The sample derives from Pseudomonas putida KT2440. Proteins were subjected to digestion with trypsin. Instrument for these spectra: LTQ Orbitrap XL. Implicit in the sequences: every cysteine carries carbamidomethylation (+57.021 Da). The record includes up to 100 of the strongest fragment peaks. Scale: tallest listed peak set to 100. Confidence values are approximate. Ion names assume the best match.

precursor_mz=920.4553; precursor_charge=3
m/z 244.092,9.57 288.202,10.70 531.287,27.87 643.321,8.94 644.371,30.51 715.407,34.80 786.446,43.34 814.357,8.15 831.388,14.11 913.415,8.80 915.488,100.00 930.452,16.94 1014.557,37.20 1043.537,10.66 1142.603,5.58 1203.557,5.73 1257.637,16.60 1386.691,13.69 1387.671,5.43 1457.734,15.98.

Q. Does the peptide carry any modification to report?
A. Yes, the peptide carries deamidation on Q14.

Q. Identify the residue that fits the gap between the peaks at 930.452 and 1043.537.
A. The residue mass of leucine or isoleucine (L/I) is 113.084, which matches the gap of 113.085.

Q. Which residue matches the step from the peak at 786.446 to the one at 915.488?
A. Peak-to-peak difference 129.042; matches glutamate (E), residue mass 129.043.

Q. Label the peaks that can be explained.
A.
244.092	int(DQ)
288.202	y2
531.287	y4
643.321	b6
644.371	y5
715.407	y6
786.446	y7
814.357	b8-NH3
831.388	b8
913.415	b9-NH3
915.488	y8
930.452	b9
1014.557	y9
1043.537	b10
1142.603	y10
1203.557	b11
1257.637	y11
1386.691	y12
1457.734	y13

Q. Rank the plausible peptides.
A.
1. VLNCGVGMVICVAQ[Deamidated]DQVEAALNELR (0.95)